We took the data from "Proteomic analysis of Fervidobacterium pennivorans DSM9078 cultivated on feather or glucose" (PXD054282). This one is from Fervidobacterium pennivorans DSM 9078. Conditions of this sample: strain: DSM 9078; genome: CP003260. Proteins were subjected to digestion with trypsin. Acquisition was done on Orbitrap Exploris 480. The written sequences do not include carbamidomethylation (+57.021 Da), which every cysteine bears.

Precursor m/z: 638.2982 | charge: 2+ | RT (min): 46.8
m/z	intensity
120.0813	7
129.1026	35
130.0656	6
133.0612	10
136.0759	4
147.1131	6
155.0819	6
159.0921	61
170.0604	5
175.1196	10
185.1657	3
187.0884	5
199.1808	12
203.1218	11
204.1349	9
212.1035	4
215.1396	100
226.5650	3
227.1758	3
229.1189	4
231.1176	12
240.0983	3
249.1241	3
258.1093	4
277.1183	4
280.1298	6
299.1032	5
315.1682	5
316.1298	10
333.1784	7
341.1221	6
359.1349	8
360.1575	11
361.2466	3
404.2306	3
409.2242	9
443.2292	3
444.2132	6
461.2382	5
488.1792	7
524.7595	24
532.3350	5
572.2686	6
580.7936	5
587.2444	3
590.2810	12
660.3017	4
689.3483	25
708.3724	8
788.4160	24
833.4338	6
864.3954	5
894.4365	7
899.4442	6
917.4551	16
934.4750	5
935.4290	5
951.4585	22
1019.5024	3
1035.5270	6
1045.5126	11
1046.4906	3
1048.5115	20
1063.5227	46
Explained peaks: imm W = 159.0921, y1-H2O = 129.1026, y6 = 689.3483, y7 = 788.4160, y8 = 917.4551, y5 = 590.2810, y2 = 204.1349, b3 = 359.1349, b4 = 488.1792, y3 = 333.1784, b3-H2O = 341.1221, y4-NH3 = 444.2132, y8-H2O = 899.4442, y5-H2O = 572.2686, y1 = 147.1131, y4 = 461.2382, y3-H2O = 315.1682, y4-H2O = 443.2292, b5 = 587.2444
Call: GDWEVVEQEGK
Estimated confidence: secure
Modifications: none
Molecular formula: C55H82N14O21
Calculated monoisotopic mass: 1274.5779 Da
Error: +3.1 ppm
From protein: DUF2520 domain-containing protein (Ferpe_1613, H9UDS9)
Residues: 234-244
Taxon: Fervidobacterium pennivorans
Precursor neutral mass: 1274.582 Da